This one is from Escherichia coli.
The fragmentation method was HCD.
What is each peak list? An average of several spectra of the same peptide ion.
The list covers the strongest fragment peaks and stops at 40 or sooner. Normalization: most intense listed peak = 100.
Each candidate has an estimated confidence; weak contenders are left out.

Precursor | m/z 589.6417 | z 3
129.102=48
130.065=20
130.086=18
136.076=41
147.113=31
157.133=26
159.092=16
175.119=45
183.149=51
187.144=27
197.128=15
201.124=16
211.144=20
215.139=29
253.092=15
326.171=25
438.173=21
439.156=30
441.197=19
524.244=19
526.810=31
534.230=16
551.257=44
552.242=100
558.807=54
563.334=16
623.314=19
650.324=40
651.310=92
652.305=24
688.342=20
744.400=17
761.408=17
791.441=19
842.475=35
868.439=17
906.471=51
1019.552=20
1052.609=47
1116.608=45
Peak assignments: 147.113 y1+ +K, 563.334 y4+ +M[Oxidation]LR, 791.441 y6+ +DI, 906.471 y7+ +D, 1019.552 y8+ +L, 1116.608 y9+ +P, 558.807 y9++, 253.092 b2+ +HN[Deamidated], 439.156 b4+ +GE, 552.242 b5+ +I, 651.310 b6+ +V, 129.102 y1-H2O+, 130.086 y1-NH3+, 842.475 y7-CH4SO+, 1052.609 y9-CH4SO+, 526.810 y9-CH4SO++, 534.230 b5-H2O+, 524.244 a5+, 623.314 a6+, 183.149 internal PL-CO, 197.128 internal VP, 211.144 internal PL, 326.171 internal PLD, 441.197 internal PLDD, 652.305 b6+ 13C
Putative peptide: HN[Deamidated]GEIVPLDDIM[Oxidation]LRK
Match confidence: 0.99
Modified residues: deamidation on N2 and oxidation on M12; Share of listed intensity explained: 69%; Protein: Magnesium-transporting ATPase, P-type 1 (mgtA, P0ABB8); Residues: 483-497; Protein's organism: Escherichia coli; Order not fixed by the main ion series: H1-N2, G3-E4, D10-I11, M12-R14